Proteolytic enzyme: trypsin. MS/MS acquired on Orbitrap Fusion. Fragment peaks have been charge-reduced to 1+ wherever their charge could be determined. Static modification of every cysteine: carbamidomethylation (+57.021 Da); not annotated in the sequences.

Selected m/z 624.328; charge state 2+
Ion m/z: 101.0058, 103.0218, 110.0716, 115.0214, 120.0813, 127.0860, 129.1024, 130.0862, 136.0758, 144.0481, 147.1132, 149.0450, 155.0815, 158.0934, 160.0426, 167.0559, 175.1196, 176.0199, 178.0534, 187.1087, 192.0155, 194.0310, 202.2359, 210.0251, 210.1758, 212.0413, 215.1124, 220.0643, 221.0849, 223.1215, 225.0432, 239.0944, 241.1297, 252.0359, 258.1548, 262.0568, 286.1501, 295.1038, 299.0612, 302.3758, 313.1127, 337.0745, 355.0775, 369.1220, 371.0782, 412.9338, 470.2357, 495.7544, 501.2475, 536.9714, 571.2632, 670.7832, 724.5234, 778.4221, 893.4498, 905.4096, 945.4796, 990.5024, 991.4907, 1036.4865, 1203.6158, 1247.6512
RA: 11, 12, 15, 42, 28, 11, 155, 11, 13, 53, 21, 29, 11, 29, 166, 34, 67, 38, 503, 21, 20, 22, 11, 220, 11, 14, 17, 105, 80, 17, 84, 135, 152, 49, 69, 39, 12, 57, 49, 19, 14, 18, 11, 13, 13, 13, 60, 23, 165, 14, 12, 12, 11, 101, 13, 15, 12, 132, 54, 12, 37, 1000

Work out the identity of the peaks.
120.0813 [immonium F], 158.0934 [y1-17], 175.1196 [y1], 215.1124 [y2-17], 241.1297 [b2-17], 258.1548 [b2], 470.2357 [b4], 495.7544 [y9^2+], 778.4221 [y7], 893.4498 [y8], 945.4796 [b8], 990.5024 [y9], 1247.6512 [precursor]

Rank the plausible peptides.
TRPDTVQFAGR, 0.99